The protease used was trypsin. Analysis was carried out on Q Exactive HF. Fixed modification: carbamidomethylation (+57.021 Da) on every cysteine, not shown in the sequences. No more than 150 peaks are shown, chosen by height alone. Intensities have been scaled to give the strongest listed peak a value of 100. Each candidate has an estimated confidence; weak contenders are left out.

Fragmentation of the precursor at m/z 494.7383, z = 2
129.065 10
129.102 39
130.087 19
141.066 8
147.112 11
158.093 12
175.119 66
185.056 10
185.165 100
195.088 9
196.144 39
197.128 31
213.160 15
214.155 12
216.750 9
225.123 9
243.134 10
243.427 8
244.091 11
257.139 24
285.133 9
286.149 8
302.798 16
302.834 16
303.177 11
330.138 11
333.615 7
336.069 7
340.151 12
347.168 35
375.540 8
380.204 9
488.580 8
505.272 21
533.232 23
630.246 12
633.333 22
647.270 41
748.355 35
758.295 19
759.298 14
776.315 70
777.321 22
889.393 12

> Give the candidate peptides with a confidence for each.
VIENGEGDR [99%]

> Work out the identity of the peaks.
158.093  y(1)-NH3
175.119  y(1)
185.165  a(2)
213.160  b(2)
225.123  IE-H2O internal
243.134  IE internal
244.091  EN internal
330.138  y(3)-NH3
347.168  y(3)
533.232  y(5)
630.246  y(6)-NH3
647.270  y(6)
758.295  y(7)-H2O
759.298  y(7)-H2O M+1
776.315  y(7)
777.321  y(7) M+1
889.393  y(8)

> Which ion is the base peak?
m/z 185.165 is a(2): the first 2 residues (VI), charge 1+, minus CO.